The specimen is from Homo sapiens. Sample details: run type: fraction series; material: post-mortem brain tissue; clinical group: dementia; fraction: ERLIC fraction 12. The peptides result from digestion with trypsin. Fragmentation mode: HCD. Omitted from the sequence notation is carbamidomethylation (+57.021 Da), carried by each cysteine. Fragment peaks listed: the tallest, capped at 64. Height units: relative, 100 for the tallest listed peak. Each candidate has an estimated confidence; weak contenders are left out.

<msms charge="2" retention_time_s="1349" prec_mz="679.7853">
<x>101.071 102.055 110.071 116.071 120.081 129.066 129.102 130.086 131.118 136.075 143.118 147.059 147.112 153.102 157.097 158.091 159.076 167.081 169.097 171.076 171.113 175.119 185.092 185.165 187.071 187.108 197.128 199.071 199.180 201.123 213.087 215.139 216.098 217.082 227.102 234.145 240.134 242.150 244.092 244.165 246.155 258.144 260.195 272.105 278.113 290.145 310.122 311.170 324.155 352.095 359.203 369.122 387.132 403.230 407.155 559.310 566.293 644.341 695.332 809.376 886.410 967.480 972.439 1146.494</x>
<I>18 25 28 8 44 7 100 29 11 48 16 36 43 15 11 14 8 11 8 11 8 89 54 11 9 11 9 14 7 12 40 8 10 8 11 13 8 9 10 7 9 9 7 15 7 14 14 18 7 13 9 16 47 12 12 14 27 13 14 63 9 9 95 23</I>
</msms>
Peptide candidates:
#1 [+43.0058]-DPMYNEYLDR (firm, 99%)
PTMs: carbamylation on the N-terminus
Chemical formula: C58H83N15O21S
Source protein: Golgi to ER traffic protein 4 homolog (GET4, Q7L5D6)
Species: Homo sapiens
Order not shown by the fragments: D1-M3
Peaks accounted for:
ion	m/z
imm. E	102.055
imm. Y	136.075
y1-NH3	158.091
y1	175.119
y2	290.145
b3-H2O	369.122
b3	387.132
y3	403.230
int YNE	407.155
y4	566.293
y5	695.332
y6	809.376
y7	972.439